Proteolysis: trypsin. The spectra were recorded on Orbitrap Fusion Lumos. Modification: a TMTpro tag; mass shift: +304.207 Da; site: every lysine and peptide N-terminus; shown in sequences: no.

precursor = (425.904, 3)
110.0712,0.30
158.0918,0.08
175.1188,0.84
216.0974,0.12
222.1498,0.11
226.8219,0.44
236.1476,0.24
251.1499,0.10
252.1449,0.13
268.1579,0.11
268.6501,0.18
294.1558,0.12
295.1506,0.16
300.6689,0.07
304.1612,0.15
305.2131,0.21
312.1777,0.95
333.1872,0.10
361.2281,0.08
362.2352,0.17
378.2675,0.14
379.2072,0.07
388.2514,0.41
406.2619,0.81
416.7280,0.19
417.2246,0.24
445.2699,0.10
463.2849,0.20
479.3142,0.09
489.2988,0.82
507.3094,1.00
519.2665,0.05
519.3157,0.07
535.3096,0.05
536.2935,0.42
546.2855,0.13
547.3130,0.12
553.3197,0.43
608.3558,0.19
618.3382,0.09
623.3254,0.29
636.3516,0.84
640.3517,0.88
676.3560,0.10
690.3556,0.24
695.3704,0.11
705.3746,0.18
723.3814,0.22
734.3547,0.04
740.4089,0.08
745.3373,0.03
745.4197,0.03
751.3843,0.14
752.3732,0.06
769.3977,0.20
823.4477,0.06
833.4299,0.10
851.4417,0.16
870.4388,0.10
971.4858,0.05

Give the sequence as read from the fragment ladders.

Precursor at m/z 425.904 and 3+, hence neutral mass 1274.690 Da.

y series, C-terminal residue first, counted from water plus a proton (19.018):
y1 175.1188: +156.1010 = R
y2 312.1777: +137.0589 = H
y4 553.3197: +241.1420 = possibly L/I + Q
y5 640.3517: +87.0320 = S
y6 769.3977: +129.0460 = E
y7 870.4388: +101.0411 = T
MH+ - last y ion: 405.26 = T with the terminal +304.21

b series, N-terminal end first, starting from the mass of a proton (1.007):
b1 406.2619: +405.2546 = T with the terminal +304.21
b2 507.3094: +101.0475 = T
b3 636.3516: +129.0422 = E
b4 723.3814: +87.0298 = S
b5 851.4417: +128.0603 = Q
From the last b ion up to MH+ less water: 406.25 = an unread stretch

Across the two ladders, b 851.4417 to the complement of y 312.1777: 113.09 = L/I

Peptide: TTESQIHR | calculated mass: 1274.690 Da. Note that the steps do not separate L from I.

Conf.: near certain
Labelled peaks:
m/z 110.0712: imm(H)
m/z 158.0918: y1-NH3+
m/z 175.1188: y1+
m/z 216.0974: internal SQ
m/z 251.1499: internal IH
m/z 268.6501: y4-NH3++
m/z 295.1506: y2-NH3+
m/z 305.2131: tag ion
m/z 312.1777: y2+
m/z 378.2675: a1+
m/z 379.2072: internal QIH
m/z 406.2619: b1+
m/z 479.3142: a2+
m/z 489.2988: b2-H2O+
m/z 507.3094: b2+
m/z 535.3096: y4-H2O+
m/z 536.2935: y4-NH3+
m/z 553.3197: y4+
m/z 608.3558: a3+
m/z 618.3382: b3-H2O+
m/z 623.3254: y5-NH3+
m/z 636.3516: b3+
m/z 640.3517: y5+
m/z 705.3746: b4-H2O+
m/z 723.3814: b4+
m/z 751.3843: y6-H2O+
m/z 752.3732: y6-NH3+
m/z 769.3977: y6+
m/z 823.4477: a5+
m/z 833.4299: b5-H2O+
m/z 851.4417: b5+
m/z 870.4388: y7+